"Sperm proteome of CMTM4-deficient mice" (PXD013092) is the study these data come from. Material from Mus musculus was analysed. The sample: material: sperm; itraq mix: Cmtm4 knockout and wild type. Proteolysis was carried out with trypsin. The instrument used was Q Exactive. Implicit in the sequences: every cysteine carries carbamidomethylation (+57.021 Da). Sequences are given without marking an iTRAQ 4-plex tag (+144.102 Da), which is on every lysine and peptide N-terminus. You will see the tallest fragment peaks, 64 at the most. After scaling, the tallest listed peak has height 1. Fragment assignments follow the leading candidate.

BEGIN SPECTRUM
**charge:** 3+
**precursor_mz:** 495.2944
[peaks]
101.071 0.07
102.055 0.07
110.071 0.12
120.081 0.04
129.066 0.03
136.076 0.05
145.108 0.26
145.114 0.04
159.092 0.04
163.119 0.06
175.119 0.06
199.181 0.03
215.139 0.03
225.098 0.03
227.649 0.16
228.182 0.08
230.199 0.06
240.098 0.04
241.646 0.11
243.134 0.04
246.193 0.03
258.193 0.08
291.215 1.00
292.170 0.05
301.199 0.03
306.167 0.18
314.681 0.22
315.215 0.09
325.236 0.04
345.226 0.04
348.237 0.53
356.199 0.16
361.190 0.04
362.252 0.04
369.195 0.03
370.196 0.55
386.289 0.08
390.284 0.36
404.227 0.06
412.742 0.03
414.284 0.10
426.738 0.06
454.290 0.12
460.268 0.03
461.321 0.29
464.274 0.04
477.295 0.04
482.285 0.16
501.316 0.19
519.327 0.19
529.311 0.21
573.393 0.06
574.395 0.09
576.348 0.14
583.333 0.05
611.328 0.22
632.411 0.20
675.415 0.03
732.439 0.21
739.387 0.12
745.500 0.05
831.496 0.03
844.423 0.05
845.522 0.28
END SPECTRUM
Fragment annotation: y1 291.215, y2 390.284, y3 519.327, y4 632.411, y5 745.500, b1 258.193, b2 345.226, b3 482.285, b3^2+ 241.646, b4 611.328, b4^2+ 306.167, b5 739.387, b5^2+ 370.196, b6^2+ 426.738, y3-H2O 501.316, b3-H2O 464.274, b5-H2O^2+ 361.190, a1 230.199, a3 454.290, a4 583.333, int. LE-CO 215.139, int. SH 225.098, int. LE 243.134, imm. Q 101.071, imm. E 102.055, imm. H 110.071, intact tag 145.108
Sequence: LSHEQLLEVK - 99%
Calculated mass: 1482.8650 Da
Precursor mass error: -2.4 ppm
Matched intensity: 55%
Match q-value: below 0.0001
Taxon: Mus musculus
Precursor neutral mass: 1482.861 Da
Residues the ladder does not order: none